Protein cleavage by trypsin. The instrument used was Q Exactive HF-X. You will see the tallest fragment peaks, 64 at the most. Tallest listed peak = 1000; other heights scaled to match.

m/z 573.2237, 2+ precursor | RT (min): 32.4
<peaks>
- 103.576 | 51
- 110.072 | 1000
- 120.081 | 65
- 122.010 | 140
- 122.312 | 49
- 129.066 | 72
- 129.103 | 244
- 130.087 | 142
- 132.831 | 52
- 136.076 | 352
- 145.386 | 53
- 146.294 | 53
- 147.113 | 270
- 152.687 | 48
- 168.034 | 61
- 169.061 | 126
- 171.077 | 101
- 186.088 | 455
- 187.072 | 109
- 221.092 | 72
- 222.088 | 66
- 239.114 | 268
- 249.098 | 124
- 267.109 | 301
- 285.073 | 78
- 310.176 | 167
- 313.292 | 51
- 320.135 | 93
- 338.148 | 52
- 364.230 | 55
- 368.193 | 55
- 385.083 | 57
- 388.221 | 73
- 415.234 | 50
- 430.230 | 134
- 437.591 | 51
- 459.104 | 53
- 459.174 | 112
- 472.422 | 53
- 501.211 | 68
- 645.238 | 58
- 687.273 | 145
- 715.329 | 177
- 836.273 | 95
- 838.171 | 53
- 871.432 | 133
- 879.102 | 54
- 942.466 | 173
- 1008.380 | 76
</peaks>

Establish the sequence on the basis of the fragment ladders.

Given a precursor m/z of 573.2237 and a charge of 2+, the neutral mass equals 1144.433 Da.

The y series is read from the C-terminus and starts from water plus a proton (19.018):
y1 147.113: +128.095 = K
y2 310.176: +163.063 = Y
y3 459.174: +148.998 = C(+45.99)
y? 645.238: +186.064 = a gap, perhaps W, or A + D, or E + G
y? 1008.380: +363.142 = residues left unassigned
Between the last y ion and the whole peptide (MH+): 137.06 = H

b series, read from the N-terminus, beginning at a proton (1.007):
b2 267.109: +266.102 = a gap, perhaps E + H
b3 338.148: +71.039 = A
b4 501.211: +163.063 = Y
b? 687.273: +186.062 = a gap, perhaps W, or A + D, or E + G
b? 836.273: +149.000 = C(+45.99)
Between the last b ion and the whole peptide (MH+ - H2O): 291.16 = a gap, perhaps K + Y

Joining the ladders at b 267.109 and y 1008.380: 129.04 = E

Sequence with mass gaps: HEAY<186.062>C[Methylthio]YK.

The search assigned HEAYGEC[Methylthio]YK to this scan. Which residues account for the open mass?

- GE: calculated 186.064, observed 186.062
Its calculated mass is 1144.432 Da, and the precursor gives 1144.433.

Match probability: 0.99
Ions assigned:
110.072 → imm. H
129.103 → y1-H2O
130.087 → y1-NH3
136.076 → imm. Y
147.113 → y1
169.061 → int GE-H2O
187.072 → int GE
221.092 → int YG
239.114 → a2
249.098 → b2-H2O
267.109 → b2
310.176 → y2
320.135 → b3-H2O
338.148 → b3
459.174 → y3
501.211 → b4
645.238 → y5
687.273 → b6
836.273 → b7
1008.380 → y8